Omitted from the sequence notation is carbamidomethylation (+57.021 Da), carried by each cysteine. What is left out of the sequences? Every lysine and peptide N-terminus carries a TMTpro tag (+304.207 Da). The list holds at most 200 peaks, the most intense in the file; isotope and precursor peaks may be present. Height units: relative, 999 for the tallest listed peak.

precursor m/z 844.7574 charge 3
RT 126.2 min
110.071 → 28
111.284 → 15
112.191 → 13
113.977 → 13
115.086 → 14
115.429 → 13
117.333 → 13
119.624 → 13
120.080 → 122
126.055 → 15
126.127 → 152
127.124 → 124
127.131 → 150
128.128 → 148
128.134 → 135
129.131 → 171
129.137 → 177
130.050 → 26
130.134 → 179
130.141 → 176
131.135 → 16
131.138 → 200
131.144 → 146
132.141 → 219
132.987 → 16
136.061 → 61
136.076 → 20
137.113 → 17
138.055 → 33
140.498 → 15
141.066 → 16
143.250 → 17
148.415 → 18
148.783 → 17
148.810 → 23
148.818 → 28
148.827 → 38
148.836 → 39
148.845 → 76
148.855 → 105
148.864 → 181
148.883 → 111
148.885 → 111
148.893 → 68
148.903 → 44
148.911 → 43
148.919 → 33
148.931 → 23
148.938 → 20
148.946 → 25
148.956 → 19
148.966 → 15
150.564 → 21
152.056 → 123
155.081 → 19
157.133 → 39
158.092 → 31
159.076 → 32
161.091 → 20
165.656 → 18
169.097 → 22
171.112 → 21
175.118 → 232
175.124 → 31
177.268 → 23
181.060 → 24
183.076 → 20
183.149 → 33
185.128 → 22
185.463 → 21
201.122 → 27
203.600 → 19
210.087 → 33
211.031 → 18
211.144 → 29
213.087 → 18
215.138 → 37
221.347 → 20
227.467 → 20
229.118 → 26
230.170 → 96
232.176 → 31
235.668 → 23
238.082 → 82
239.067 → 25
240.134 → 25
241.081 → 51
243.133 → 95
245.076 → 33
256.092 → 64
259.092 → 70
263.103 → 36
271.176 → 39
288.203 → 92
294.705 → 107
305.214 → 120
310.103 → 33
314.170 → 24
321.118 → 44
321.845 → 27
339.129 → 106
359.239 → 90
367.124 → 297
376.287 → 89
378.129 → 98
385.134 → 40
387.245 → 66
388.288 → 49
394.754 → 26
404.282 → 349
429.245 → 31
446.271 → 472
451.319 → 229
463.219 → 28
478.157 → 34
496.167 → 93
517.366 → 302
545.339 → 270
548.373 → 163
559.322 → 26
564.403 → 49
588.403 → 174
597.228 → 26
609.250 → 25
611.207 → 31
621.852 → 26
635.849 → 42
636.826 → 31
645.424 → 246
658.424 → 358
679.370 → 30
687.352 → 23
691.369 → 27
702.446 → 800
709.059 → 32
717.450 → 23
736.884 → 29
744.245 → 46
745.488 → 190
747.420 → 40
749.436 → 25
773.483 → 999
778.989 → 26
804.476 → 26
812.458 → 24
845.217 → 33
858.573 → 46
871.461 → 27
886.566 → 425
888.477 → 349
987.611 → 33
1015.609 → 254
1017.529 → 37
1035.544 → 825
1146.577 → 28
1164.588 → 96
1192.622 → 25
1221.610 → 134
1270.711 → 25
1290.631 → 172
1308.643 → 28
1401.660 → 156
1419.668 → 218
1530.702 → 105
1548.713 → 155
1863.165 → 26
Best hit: VLAGGALEES(+79.97)GEFDDLVSALR [0.99]
Modified residues: phosphorylation on S10; Theoretical neutral mass: 2531.2481 Da; Precursor mass error: +0.9 ppm; Protein match: Disheveled-associated activator of morphogenesis 2 (Daam2, Q80U19); Residues: 1058-1078; Neutral mass: 2531.250 Da; Residues the ladder does not order: E9-S10
What each peak is: 120.080 = immonium F | 126.127 = tag reporter | 127.124 = tag reporter | 127.131 = tag reporter | 128.128 = tag reporter | 128.134 = tag reporter | 129.131 = tag reporter | 129.137 = tag reporter | 130.134 = tag reporter | 130.141 = tag reporter | 131.135 = tag reporter | 131.138 = tag reporter | 131.144 = tag reporter | 132.141 = tag reporter | 141.066 = int SA-H2O | 157.133 = int LA-CO | 158.092 = y(1)-NH3 | 159.076 = int SA | 175.118 = y(1) | 185.128 = int LA | 201.122 = int DL-CO | 215.138 = int LE-CO | 229.118 = int DL | 241.081 = int EE-H2O | 243.133 = int LE | 259.092 = int EE | 263.103 = int FD | 271.176 = y(2)-NH3 | 288.203 = y(2) | 305.214 = intact tag | 314.170 = int ALE | 359.239 = y(3) | 376.287 = a(1) | 378.129 = int FDD | 404.282 = b(1) | 429.245 = y(4)-NH3 | 446.271 = y(4) | 517.366 = b(2) | 545.339 = y(5) | 588.403 = b(3) | 645.424 = b(4) | 658.424 = y(6) | 702.446 = b(5) | 745.488 = a(6) | 773.483 = b(6) | 858.573 = a(7) | 886.566 = b(7) | 888.477 = y(8) | 987.611 = a(8) | 1015.609 = b(8) | 1017.529 = y(9)-H2O | 1035.544 = y(9) | 1146.577 = y(10)-H2O | 1164.588 = y(10) | 1221.610 = y(11) | 1290.631 = y(12)-H3PO4 | 1419.668 = y(13)-H3PO4 | 1548.713 = y(14)-H3PO4

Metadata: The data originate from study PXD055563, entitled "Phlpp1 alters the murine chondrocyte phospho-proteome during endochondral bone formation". Taxon: Mus musculus. Recorded for this sample: material: chondrocytes; extract: phosphopeptide enriched (Fe-NTA); fraction: 08. Enzymatic digestion was performed using trypsin. Measurements were performed with Orbitrap Fusion Lumos as the instrument.